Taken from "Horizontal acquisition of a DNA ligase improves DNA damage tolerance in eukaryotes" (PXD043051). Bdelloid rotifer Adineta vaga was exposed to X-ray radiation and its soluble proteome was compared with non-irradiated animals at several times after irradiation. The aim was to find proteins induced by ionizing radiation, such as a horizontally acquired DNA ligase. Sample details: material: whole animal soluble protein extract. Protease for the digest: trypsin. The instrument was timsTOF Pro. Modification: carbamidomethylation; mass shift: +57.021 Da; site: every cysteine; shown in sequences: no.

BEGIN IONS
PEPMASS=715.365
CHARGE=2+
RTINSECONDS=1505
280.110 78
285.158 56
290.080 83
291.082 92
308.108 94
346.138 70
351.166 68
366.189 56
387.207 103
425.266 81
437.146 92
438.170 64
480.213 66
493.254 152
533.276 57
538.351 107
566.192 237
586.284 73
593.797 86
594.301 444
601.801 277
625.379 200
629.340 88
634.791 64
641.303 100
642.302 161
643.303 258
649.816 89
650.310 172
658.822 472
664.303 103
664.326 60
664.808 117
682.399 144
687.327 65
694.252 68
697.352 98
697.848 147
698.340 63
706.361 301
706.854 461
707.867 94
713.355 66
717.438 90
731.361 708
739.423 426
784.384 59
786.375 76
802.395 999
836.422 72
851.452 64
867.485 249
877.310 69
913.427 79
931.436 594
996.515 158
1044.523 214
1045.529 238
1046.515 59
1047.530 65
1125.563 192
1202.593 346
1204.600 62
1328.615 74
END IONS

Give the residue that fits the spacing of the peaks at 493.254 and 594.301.
Observed 101.047, residue mass 101.048, matched to threonine (T).

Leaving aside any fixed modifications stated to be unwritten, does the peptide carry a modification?
No, none.

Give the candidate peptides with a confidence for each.
INGTLEAHTNGFR
ID confidence: 0.99
Alternatives: none close

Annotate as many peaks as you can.
b3 = 285.158 | y6^2 = 366.189 | y4 = 493.254 | y5 = 594.301 | y11^2 = 601.801 | y12-H2O^2 = 649.816 | y12-NH3^2 = 650.310 | y12^2 = 658.822 | precursor-H2O^2 = 706.361 | precursor-NH3^2 = 706.854 | y6-H2O = 713.355 | y6 = 731.361 | y7-H2O = 784.384 | y7 = 802.395 | b8 = 836.422 | y8-H2O = 913.427 | y8 = 931.436 | y9 = 1044.523 | y9 iso1 = 1045.529 | y11 = 1202.593

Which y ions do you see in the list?
y4, y5, y6, y7, y8, y9, y11 and y12.

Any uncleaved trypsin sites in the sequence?
None.

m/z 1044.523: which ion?
You are looking at y9 at m/z 1044.523, which corresponds to the last 9 residues (LEAHTNGFR), charge 1+.